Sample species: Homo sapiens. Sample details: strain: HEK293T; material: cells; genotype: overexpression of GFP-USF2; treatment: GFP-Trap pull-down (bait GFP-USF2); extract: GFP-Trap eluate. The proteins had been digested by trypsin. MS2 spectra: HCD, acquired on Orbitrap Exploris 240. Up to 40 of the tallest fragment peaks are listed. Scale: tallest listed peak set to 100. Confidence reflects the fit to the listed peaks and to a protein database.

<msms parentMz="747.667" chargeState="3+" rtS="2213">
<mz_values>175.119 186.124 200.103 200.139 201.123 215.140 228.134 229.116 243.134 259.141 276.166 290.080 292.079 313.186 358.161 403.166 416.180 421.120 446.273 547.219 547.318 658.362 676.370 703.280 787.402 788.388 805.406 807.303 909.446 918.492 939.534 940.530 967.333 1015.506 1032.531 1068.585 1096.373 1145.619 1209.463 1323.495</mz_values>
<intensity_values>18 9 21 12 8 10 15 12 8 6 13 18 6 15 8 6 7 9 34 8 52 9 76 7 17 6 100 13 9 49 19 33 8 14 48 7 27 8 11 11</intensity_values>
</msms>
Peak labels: y1 = 175.119, b2 = 186.124, internal-LN-CO = 200.139, internal-LT = 215.140, internal-LN = 228.134, internal-EL = 243.134, y2-NH3 = 259.141, y2 = 276.166, internal-C[Carbamidomethyl]E = 290.080, internal-MC[Carbamidomethyl] = 292.079, internal-C[Carbamidomethyl]EL = 403.166, b4 = 416.180, internal-EMC[Carbamidomethyl] = 421.120, y4 = 446.273, b5 = 547.219, y5 = 547.318, y6 = 676.370, y7-H2O = 787.402, y7-NH3 = 788.388, y7 = 805.406, b7 = 807.303, y8 = 918.492, b8 = 967.333, y9-NH3 = 1015.506, y9 = 1032.531, b9 = 1096.373, y10 = 1145.619, b10 = 1209.463, b11 = 1323.495
Peptide call: GKDDMEMC[Carbamidomethyl]ELNLEETGLTR, 99%
Theoretical neutral mass: 2239.9759 Da | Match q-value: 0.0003 | Protein: Unconventional myosin-VI (MYO6, Q9UM54) | Residues: 1229-1247 | Precursor neutral mass: 2239.979 Da | Order not fixed by the main ion series: G1-K2, E6-M7, G16-L17